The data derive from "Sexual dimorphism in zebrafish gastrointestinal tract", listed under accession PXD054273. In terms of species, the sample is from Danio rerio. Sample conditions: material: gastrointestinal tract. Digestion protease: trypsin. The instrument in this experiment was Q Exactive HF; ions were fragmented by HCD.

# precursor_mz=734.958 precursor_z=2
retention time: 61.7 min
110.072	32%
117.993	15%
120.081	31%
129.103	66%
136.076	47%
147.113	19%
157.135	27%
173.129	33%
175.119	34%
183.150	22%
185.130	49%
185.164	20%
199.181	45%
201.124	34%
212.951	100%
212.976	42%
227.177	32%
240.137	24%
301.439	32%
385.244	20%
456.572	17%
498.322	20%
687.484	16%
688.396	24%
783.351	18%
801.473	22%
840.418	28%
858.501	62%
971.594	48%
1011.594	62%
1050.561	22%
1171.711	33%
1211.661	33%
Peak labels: 147.113 -> y1 +K, 688.396 -> y6, 801.473 -> y7 +I, 858.501 -> y8 +G, 971.594 -> y9 +I, 1171.711 -> y11 +TV, 185.130 -> b2 +IA, 498.322 -> b5 +ITV, 129.103 -> y1-H2O, 157.135 -> a2, 385.244 -> AITV internal
Match: IAITVIGIGNEIKK
Posterior probability: 0.99
Mods: none
Monoisotopic mass: 1467.9025 Da
Matched intensity: 35%
Bond coverage: 7 of 13
Protein's organism: Danio rerio
Precursor neutral mass: 1467.901 Da
Residues the ladder does not order: I1-A2, T4-V5, G9-K13